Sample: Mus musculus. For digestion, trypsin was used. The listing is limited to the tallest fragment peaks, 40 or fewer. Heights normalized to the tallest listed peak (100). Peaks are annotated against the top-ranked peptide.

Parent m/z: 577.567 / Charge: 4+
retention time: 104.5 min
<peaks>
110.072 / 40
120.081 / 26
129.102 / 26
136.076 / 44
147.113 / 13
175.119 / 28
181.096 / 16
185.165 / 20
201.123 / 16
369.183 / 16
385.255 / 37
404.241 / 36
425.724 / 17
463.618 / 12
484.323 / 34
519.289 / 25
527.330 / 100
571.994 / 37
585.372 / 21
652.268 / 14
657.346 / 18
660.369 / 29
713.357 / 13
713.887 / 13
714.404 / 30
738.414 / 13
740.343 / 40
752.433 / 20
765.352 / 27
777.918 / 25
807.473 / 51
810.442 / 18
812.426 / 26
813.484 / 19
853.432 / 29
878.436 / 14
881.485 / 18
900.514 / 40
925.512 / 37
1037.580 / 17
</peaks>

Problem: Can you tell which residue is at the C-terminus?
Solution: Arginine [R].

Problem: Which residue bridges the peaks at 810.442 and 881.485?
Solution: The residue mass of alanine (A) is 71.037, which matches the gap of 71.043.

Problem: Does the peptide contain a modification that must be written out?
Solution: No, there is none to report.

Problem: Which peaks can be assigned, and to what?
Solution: 175.119 y1 +R, 484.323 y4 +PLV, 585.372 y5 +T, 813.484 y7 +VE, 900.514 y8 +S, 1037.580 y9 +H, 519.289 y9 2+, 657.346 y11 2+ +FE, 713.887 y12 2+ +L, 777.918 y14 2+ +GA, 527.330 b5, 810.442 b8 +PEG, 881.485 b9 +A, 853.432 b16-NH3 2+, 201.123 int. VT, 110.072 immonium H, 120.081 immonium F

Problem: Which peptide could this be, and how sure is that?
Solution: LRVTGPEGALFEHSVETPLVR
ID confidence: very strong

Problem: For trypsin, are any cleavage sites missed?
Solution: 1: after R2.

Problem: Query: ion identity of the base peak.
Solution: The ion at m/z 527.330 is b5, corresponding to the first 5 residues (LRVTG), charge 1+.

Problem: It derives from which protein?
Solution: Gamma-sarcoglycan (Sgcg, P82348), residues 165 to 185.